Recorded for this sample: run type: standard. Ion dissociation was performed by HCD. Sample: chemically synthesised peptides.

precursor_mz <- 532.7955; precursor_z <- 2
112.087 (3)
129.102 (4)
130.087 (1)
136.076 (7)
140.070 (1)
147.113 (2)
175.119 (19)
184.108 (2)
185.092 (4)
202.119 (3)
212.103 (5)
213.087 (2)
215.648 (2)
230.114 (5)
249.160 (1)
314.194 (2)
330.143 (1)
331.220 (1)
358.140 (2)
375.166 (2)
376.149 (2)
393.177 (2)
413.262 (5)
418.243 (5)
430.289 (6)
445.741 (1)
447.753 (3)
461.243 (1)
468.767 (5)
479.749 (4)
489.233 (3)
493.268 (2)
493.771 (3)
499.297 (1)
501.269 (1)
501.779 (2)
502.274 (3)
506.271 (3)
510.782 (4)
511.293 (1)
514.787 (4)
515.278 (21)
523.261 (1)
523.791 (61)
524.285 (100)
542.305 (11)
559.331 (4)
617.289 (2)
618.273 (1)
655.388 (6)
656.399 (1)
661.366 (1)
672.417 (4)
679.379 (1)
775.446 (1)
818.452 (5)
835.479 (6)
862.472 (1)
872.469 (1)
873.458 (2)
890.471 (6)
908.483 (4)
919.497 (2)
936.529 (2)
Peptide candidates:
#1 QTYLEVRR (99%)
Monoisotopic mass: 1063.5774 Da; Order not fixed by the main ion series: none
What each peak is: 175.119 y1; 331.220 y2; 430.289 y3; 559.331 y4; 672.417 y5; 835.479 y6; 418.243 y6 2+; 936.529 y7; 468.767 y7 2+; 230.114 b2; 393.177 b3; 890.471 b7; 445.741 b7 2+; 314.194 y2-NH3; 413.262 y3-NH3; 542.305 y4-NH3; 655.388 y5-NH3; 818.452 y6-NH3; 919.497 y7-NH3; 212.103 b2-H2O; 213.087 b2-NH3; 375.166 b3-H2O; 376.149 b3-NH3; 489.233 b4-NH3; 617.289 b5-H2O; 618.273 b5-NH3; 872.469 b7-H2O; 202.119 a2; 523.791 p-H2O 2+; 524.285 p-NH3 2+; 112.087 imm(R-NH3); 136.076 imm(Y)